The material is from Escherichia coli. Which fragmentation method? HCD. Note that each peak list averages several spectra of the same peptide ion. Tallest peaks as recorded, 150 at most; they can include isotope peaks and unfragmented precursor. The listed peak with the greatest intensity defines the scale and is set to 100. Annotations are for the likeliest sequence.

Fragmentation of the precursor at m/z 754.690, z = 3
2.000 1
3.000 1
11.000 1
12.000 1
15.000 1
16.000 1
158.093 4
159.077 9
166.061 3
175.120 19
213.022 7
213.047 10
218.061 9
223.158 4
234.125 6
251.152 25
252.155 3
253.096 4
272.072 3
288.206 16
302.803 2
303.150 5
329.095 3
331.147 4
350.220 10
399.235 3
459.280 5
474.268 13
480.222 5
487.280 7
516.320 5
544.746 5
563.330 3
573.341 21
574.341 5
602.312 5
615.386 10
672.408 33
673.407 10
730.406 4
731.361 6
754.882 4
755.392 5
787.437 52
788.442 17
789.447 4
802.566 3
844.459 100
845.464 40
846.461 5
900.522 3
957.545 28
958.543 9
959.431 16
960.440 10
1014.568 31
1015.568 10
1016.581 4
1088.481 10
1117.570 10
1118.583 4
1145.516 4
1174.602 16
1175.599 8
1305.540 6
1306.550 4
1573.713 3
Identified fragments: y1 175.120, y2 288.206, y3 474.268, y4 573.341, y5 672.408, y6 787.437, y7 844.459, y8 957.545, y9 1014.568, y10 1174.602, b2 251.152, b3 350.220, b4 487.280, b5 602.312, b6 731.361, b8 959.431, b8^2 480.222, b9 1088.481, b9^2 544.746, b11 1305.540, y1-17 158.093, a2 223.158, a4 459.280, int(C[Carbamidomethyl]G) 218.061, int(HD) 253.096, int(C[Carbamidomethyl]GI) 331.147, b2 M+1 252.155, y4 M+1 574.341, y5 M+1 673.407, y6 M+1 788.442, y6 M+2 789.447, y7 M+1 845.464, y7 M+2 846.461, y8 M+1 958.543, b8 M+1 960.440, y9 M+1 1015.568, y9 M+2 1016.581, y10 M+1 1175.599, b11 M+1 1306.550
Best match: LHVHDENNEC[Carbamidomethyl]GIGDVVE[Carbamidomethyl]IR (confidence 75%); else LHVHDENNEC[Carbamidomethyl]GIGD[Carbamidomethyl]VVEIR (confidence 15%); else LHVHDENNE[Carbamidomethyl]C[Carbamidomethyl]GIGDVVEIR (confidence 10%)
These differ only in where the modification sits.
From protein: Small ribosomal subunit protein uS17 (rpsQ, P0AG63)
Location: 44-62